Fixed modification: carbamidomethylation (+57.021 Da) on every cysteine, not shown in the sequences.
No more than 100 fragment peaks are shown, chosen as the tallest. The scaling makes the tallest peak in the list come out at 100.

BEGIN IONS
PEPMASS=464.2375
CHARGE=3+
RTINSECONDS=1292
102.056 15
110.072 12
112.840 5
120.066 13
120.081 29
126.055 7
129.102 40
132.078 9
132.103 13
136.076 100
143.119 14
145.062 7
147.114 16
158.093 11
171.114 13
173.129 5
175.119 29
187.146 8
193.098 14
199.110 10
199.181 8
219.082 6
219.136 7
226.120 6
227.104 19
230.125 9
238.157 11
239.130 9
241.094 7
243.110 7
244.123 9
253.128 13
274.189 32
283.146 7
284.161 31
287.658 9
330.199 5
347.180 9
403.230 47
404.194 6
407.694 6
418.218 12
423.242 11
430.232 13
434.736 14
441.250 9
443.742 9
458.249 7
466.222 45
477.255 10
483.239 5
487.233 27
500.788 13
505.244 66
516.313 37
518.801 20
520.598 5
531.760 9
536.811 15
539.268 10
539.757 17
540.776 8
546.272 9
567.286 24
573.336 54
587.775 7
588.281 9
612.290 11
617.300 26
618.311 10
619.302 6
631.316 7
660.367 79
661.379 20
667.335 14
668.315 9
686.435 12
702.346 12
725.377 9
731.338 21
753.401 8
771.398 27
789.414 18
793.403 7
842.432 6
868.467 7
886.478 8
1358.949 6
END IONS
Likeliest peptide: KAM[+15.9949]ASPESGLEVR (confidence 99%)
Modifications: oxidation on M3 | Elemental formula: C57H99N17O21S | Mass error: -1.1 ppm | Explained intensity: 40% | Bonds covered: 10 of 12 | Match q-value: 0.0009 | Protein match: Segment polarity protein dishevelled homolog DVL-3 (DVL3, Q92997) | Specificity: one end was not made by the enzyme | Stretches of unproven order: K1-M3
Fragment annotation: 175.119 y1 | 274.189 y2 | 403.230 y3 | 516.313 y4 | 573.336 y5 | 660.367 y6 | 789.414 y7 | 886.478 y8 | 443.742 y8²⁺ | 347.180 b3 | 418.218 b4 | 505.244 b5 | 253.128 b5²⁺ | 731.338 b7 | 158.093 y1-NH3 | 771.398 y7-H2O | 868.467 y8-H2O | 434.736 y8-H2O²⁺ | 587.775 y11-NH3²⁺ | 441.250 b5-CH4SO | 487.233 b5-H2O | 244.123 b5-H2O²⁺ | 102.056 imm. E | 588.281 y11-NH3²⁺ isotope

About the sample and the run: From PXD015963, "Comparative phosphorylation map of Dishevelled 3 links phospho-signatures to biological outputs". organism=Homo sapiens. The sample: strain: HEK293T; material: cells, anti-FLAG immunoprecipitate (DVL3 gel band); genotype: FLAG-DVL3 overexpression; treatment: CK1ε co-expression; extract: unenriched digest. The sample was digested using trypsin. Setup: LTQ Orbitrap Elite, HCD.